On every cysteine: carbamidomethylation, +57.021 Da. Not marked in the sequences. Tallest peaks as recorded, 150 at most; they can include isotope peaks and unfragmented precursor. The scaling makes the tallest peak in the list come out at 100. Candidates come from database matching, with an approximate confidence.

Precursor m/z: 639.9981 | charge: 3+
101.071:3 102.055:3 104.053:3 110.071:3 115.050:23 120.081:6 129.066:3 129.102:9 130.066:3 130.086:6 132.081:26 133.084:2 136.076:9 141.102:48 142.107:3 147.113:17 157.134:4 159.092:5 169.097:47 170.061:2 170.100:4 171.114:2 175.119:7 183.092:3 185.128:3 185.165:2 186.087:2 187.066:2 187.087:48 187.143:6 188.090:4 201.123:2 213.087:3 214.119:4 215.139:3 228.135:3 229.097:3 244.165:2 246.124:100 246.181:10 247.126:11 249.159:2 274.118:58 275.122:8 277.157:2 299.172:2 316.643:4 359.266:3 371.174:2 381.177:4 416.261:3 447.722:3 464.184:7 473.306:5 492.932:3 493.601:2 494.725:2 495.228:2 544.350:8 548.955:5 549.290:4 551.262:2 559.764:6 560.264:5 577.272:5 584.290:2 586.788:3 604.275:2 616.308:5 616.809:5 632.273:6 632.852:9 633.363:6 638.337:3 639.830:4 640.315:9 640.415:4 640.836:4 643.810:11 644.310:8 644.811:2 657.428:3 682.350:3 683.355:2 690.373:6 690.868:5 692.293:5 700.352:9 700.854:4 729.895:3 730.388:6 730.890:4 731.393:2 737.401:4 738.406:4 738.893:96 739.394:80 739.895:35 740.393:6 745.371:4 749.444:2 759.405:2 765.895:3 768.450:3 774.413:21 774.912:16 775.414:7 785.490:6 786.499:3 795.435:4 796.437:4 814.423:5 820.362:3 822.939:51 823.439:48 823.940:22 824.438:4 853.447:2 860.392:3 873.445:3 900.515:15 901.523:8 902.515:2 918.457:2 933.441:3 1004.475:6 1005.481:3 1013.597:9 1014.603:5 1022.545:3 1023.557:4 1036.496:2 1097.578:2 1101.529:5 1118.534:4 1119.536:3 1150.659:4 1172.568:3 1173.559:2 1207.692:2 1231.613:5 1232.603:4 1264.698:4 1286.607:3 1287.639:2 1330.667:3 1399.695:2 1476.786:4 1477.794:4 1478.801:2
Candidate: SWPAPDGGHIDQIANLVK
Assignment confidence: 99%
PTMs: none
Formula: C86H132N24O26
Error: -1.0 ppm
Explained intensity: 69%
Cleavages seen: 15 of 17
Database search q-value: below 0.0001
Neutral mass: 1916.972 Da
Order not shown by the fragments: S1-W2
Interpreted peaks: 101.071 is immonium Q | 110.071 is immonium H | 115.050 is int GG | 129.102 is y1-H2O | 130.086 is y1-NH3 | 141.102 is int PA-CO | 142.107 is int PA-CO isotope | 147.113 is y1 | 157.134 is int IA-CO | 159.092 is immonium W | 169.097 is int PA | 170.100 is int PA isotope | 185.128 is int IA | 186.087 is int AN | 213.087 is int PD | 228.135 is int NL | 246.124 is a2 | 246.181 is y2 | 247.126 is a2 isotope | 274.118 is b2 | 275.122 is b2 isotope | 299.172 is int IAN | 359.266 is y3 | 371.174 is b3 | 381.177 is int PAPD | 473.306 is y4 | 544.350 is y5 | 577.272 is int PDGGHI | 632.852 is y12++ | 657.428 is y6 | 690.373 is y13++ | 690.868 is y13++ isotope | 729.895 is y14-H2O++ | 730.388 is y14-NH3++ | 730.890 is y14-NH3++ isotope | 731.393 is y14-NH3++ 2nd isotope | 738.893 is y14++ | 739.394 is y14++ isotope | 739.895 is y14++ 2nd isotope | 740.393 is y14++ 3rd isotope | 765.895 is y15-NH3++ | 774.413 is y15++ | 774.912 is y15++ isotope | 775.414 is y15++ 2nd isotope | 785.490 is y7 | 786.499 is y7 isotope | 814.423 is y16-NH3++ | 822.939 is y16++ | 823.439 is y16++ isotope | 823.940 is y16++ 2nd isotope | 824.438 is y16++ 3rd isotope | 900.515 is y8 | 901.523 is y8 isotope | 1013.597 is y9 | 1014.603 is y9 isotope | 1150.659 is y10 | 1264.698 is y12 | 1476.786 is y14 | 1477.794 is y14 isotope | 1478.801 is y14 2nd isotope

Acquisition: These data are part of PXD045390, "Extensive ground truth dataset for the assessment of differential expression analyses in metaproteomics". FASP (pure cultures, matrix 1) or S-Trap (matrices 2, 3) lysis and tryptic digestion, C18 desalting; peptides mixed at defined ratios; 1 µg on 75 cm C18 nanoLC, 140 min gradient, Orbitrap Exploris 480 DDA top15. Digestion: trypsin. Mass spectrometer Orbitrap Exploris 480, fragmentation HCD.